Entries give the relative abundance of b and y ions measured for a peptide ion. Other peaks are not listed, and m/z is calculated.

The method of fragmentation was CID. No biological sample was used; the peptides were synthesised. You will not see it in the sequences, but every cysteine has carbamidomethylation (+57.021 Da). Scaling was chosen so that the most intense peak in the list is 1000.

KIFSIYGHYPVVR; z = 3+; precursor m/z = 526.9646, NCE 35
175.119, 18 y1
187.132, 2 y3^2+
195.131, 4 b3^2+
235.658, 22 y4^2+
242.186, 17 b2
274.187, 9 y2
295.189, 2 b5^2+
317.190, 16 y5^2+
373.256, 15 y3
385.719, 67 y6^2+
389.255, 9 b3
405.231, 2 b7^2+
414.230, 38 y7^2+
470.309, 549 y4
473.761, 235 b8^2+
476.287, 5 b4
495.761, 65 y8^2+
552.303, 46 y9^2+
555.293, 93 b9^2+
589.371, 23 b5
595.819, 129 y10^2+
603.819, 6 b10^2+
633.372, 196 y5
653.353, 13 b11^2+
669.354, 1000 y11^2+
702.887, 25 b12^2+
725.896, 883 y12^2+
752.434, 13 b6
770.431, 33 y6
809.456, 45 b7
827.452, 46 y7
946.515, 51 b8
990.516, 16 y8
1109.578, 6 b9
1190.632, 3 y10

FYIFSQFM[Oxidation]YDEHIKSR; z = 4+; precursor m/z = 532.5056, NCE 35
175.119, 28 y1
214.134, 6 y5^3+
252.169, 5 y4^2+
257.149, 11 y6^3+
262.151, 16 y2
295.491, 11 y7^3+
311.139, 255 b2
320.698, 15 y5^2+
385.219, 90 y6^2+
390.246, 20 y3
398.857, 71 y9^3+
424.223, 80 b3
442.733, 118 y7^2+
447.880, 312 y10^3+
490.566, 68 y11^3+
503.330, 34 y4
519.577, 163 y12^3+
524.265, 542 y8^2+
568.600, 233 y13^3+
571.292, 203 b4
597.782, 363 y9^2+
606.294, 1000 y14^3+
622.624, 61 b14^3+
640.389, 32 y5
658.324, 35 b5
660.649, 184 y15^3+
671.316, 370 y10^2+
735.346, 27 y11^2+
769.432, 27 y6
778.862, 191 y12^2+
786.382, 93 b6
812.842, 3 b12^2+
852.396, 38 y13^2+
884.458, 12 y7
908.938, 3 y14^2+
933.432, 32 b14^2+
933.451, 32 b7
976.948, 1 b15^2+
990.470, 1 y15^2+
1080.486, 10 b8

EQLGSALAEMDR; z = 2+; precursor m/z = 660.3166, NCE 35
258.108, 72 b2
290.146, 66 y2
371.193, 26 b3
403.197, 28 y7^2+
421.186, 214 y3
428.214, 29 b4
446.713, 52 y8^2+
475.224, 48 y9^2+
515.246, 36 b5
531.766, 187 y10^2+
550.229, 1000 y4
586.283, 119 b6
595.795, 90 y11^2+
621.266, 777 y5
699.367, 62 b7
734.350, 862 y6
770.404, 74 b8
805.387, 234 y7
892.419, 217 y8
899.447, 29 b9
949.441, 410 y9
1030.487, 26 b10
1062.525, 248 y10
1145.514, 49 b11
1190.583, 7 y11

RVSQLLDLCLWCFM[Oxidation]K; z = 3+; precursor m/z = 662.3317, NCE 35
221.112, 1 y3^2+
236.137, 3 b4^2+
256.177, 13 b2
292.679, 20 b5^2+
294.148, 72 y2
301.127, 6 y4^2+
343.209, 24 b3
349.221, 63 b6^2+
394.167, 157 y5^2+
406.735, 95 b7^2+
441.217, 403 y3
450.709, 213 y6^2+
463.277, 254 b8^2+
471.267, 79 b4
530.724, 240 y7^2+
543.292, 542 b9^2+
584.352, 146 b5
587.266, 219 y8^2+
599.834, 797 b10^2+
601.247, 919 y4
692.874, 669 b11^2+
697.436, 117 b6
701.322, 52 y10^2+
772.889, 412 b12^2+
787.327, 984 y5
812.462, 321 b7
846.423, 216 b13^2+
865.409, 7 y13^2+
900.411, 433 y6
914.943, 2 y14^2+
919.941, 1000 b14^2+
925.547, 207 b8
1060.441, 288 y7
1085.577, 178 b9
1173.525, 28 y8
1198.661, 114 b10
1288.552, 38 y9
1384.741, 10 b11
1401.636, 4 y10

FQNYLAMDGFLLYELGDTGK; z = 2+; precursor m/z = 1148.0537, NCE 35
390.177, 36 b3
420.209, 58 y4
477.230, 215 y5
553.241, 121 b4
590.314, 244 y6
628.332, 5 y11^2+
656.843, 10 y12^2+
666.325, 164 b5
714.356, 11 y13^2+
719.357, 416 y7
737.362, 133 b6
815.395, 12 y15^2+
868.402, 161 b7
871.937, 14 y16^2+
882.420, 1000 y8
953.469, 9 y17^2+
983.429, 238 b8
995.504, 789 y9
1010.490, 71 y18^2+
1040.451, 76 b9
1074.520, 41 y19^2+
1108.589, 668 y10
1187.519, 149 b10
1255.657, 226 y11
1300.603, 224 b11
1312.678, 894 y12
1413.687, 349 b12
1427.705, 949 y13
1558.746, 980 y14
1576.750, 230 b13
1629.783, 974 y15
1705.793, 117 b14
1742.867, 325 y16
1818.877, 110 b15
1875.899, 19 b16
1905.930, 81 y17
1990.926, 51 b17

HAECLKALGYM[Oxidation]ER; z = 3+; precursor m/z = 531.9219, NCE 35
175.119, 36 y1
209.103, 153 b2
226.102, 8 y3^2+
249.592, 7 b4^2+
304.162, 24 y2
306.134, 6 b5^2+
307.634, 5 y4^2+
336.145, 5 y5^2+
338.146, 30 b3
370.181, 77 b6^2+
392.687, 69 y6^2+
405.700, 601 b7^2+
428.205, 58 y7^2+
451.197, 60 y3
462.242, 425 b8^2+
490.753, 70 b9^2+
492.253, 125 y8^2+
498.177, 87 b4
548.795, 27 y9^2+
572.284, 19 b10^2+
611.261, 571 b5
614.260, 182 y4
645.802, 33 b11^2+
671.282, 1000 y5
693.331, 547 y11^2+
710.323, 107 b12^2+
728.850, 712 y12^2+
739.356, 240 b6
784.366, 461 y6
810.393, 26 b7
855.403, 415 y7
923.477, 5 b8
980.498, 1 b9
983.498, 27 y8
1096.582, 3 y9
1143.562, 2 b10

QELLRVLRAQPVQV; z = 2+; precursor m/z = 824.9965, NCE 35
246.145, 20 y2
258.108, 9 b2
345.213, 5 y3
371.193, 65 b3
442.266, 141 y4
484.277, 10 b4
504.819, 40 b8^2+
505.311, 12 y9^2+
540.338, 52 b9^2+
570.325, 23 y5
583.362, 39 y10^2+
604.367, 164 b10^2+
639.904, 35 y11^2+
640.378, 79 b5
641.362, 27 y6
652.893, 23 b11^2+
696.446, 998 y12^2+
702.428, 100 b12^2+
739.446, 30 b6
760.967, 49 y13^2+
766.457, 1000 b13^2+
797.463, 88 y7
852.530, 61 b7
910.547, 116 y8
1008.631, 55 b8
1009.615, 222 y9
1079.668, 20 b9
1165.716, 35 y10
1207.727, 14 b10
1278.800, 5 y11
1304.780, 3 b11
1391.885, 1 y12
1403.848, 2 b12

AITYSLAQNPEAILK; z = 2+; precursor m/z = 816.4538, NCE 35
260.197, 144 y2
286.176, 14 b3
373.281, 107 y3
444.318, 72 y4
449.239, 24 b4
492.280, 2 y9^2+
536.271, 87 b5
573.361, 16 y5
592.338, 14 y11^2+
649.356, 231 b6
670.413, 692 y6
673.869, 113 y12^2+
720.393, 223 b7
724.393, 267 y13^2+
780.935, 6 y14^2+
784.456, 834 y7
848.451, 214 b8
912.515, 891 y8
962.494, 354 b9
983.552, 1000 y9
1059.547, 10 b10
1096.636, 263 y10
1183.668, 298 y11
1188.589, 86 b11
1259.627, 161 b12
1346.731, 41 y12
1372.711, 446 b13
1447.779, 25 y13
1485.795, 230 b14

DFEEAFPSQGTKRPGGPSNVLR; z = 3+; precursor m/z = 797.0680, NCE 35
251.161, 1 y4^2+
263.103, 13 b2
288.203, 2 y2
343.203, 1 y6^2+
387.271, 1 y3
392.145, 18 b3
400.225, 3 y8^2+
448.751, 2 y9^2+
501.314, 2 y4
521.188, 26 b4
526.802, 17 y10^2+
588.346, 2 y5
590.849, 9 y11^2+
592.225, 71 b5
641.373, 15 y12^2+
669.304, 2 b12^2+
669.884, 33 y13^2+
685.399, 8 y6
733.913, 29 y14^2+
739.293, 82 b6
742.421, 10 y7
747.355, 31 b13^2+
777.429, 38 y15^2+
824.392, 1 b15^2+
825.955, 1000 y16^2+
836.346, 5 b7
896.495, 31 y9
899.490, 401 y17^2+
901.429, 22 b17^2+
923.378, 5 b8
935.008, 268 y18^2+
944.945, 8 b18^2+
999.529, 187 y19^2+
1001.966, 13 b19^2+
1051.437, 8 b9
1051.500, 8 b20^2+
1052.596, 5 y10
1064.051, 96 y20^2+
1108.043, 14 b21^2+
1108.458, 14 b10
1137.585, 3 y21^2+
1180.691, 2 y11
1209.506, 1 b11
1281.739, 1 y12
1337.601, 1 b12
1338.760, 1 y13
1466.819, 1 y14
1493.702, 1 b13